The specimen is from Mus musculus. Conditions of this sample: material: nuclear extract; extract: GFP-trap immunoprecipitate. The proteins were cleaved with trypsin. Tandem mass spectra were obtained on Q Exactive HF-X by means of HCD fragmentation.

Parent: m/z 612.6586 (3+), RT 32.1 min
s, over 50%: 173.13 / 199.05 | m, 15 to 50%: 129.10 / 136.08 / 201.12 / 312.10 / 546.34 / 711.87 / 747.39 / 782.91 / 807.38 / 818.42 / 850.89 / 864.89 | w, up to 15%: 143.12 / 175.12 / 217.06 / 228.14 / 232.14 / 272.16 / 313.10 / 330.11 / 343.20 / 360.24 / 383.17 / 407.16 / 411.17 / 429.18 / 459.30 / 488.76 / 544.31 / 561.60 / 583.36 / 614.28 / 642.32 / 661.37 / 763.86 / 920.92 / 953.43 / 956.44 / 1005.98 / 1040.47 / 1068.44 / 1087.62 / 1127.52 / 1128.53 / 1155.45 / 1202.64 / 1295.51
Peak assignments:
y9: 1087.62
y9++: 544.31
y10: 1202.64
y12++: 711.87
y13++: 747.39
y14++: 782.91
y15++: 818.42
b2: 201.12
b3: 272.16
y1-H2O: 129.10
a2: 173.13
internal AGYD: 407.16
imm Y: 136.08
Plausible peptides:
1) SLAAAGYDVEKNNSRIK (fairly confident, 90%)
Monoisotopic mass: 1834.9537 Da | Precursor mass error: +0.1 ppm | Explained intensity: 35% | Protein's organism: Mus musculus | Order not fixed by the main ion series: S1-L2, G6-Y7, V9-K17